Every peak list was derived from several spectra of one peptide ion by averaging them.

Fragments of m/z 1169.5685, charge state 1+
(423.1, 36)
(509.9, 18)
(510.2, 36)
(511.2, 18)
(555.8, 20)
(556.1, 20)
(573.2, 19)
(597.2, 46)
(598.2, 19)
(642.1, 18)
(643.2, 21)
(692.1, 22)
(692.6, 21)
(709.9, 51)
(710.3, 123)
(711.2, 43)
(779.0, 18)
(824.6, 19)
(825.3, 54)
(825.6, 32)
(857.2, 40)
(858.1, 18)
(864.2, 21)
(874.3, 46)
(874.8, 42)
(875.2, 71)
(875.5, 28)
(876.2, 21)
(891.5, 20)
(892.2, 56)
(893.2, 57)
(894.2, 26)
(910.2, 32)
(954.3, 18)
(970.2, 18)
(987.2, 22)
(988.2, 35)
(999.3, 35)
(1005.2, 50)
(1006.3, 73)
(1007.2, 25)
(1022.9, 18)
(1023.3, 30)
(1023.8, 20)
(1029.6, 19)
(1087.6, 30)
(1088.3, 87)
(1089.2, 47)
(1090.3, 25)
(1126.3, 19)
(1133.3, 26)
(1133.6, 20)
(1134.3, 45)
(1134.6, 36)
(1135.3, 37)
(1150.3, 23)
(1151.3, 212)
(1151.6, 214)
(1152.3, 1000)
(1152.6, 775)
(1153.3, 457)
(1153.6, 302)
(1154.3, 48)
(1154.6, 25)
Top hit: NTEDLSSYLK
Posterior probability: 99%
Theoretical neutral mass: 1168.5612 Da | Protein match: Carbamoyl phosphate synthase small chain (carA, P0A6F1) | Position in protein: 94-103 | Species: Escherichia coli | Order taken from the database: N1-D4, L5-K10
Ions assigned:
- 710.3: y6
- 711.2: y6 isotope
- 1151.6: precursor-H2O
- 1152.3: precursor-NH3

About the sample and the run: Sampled organism(s): Escherichia coli. Spectra were acquired by CID fragmentation. Fragment masses are of low resolution, good to about 0.5 m/z.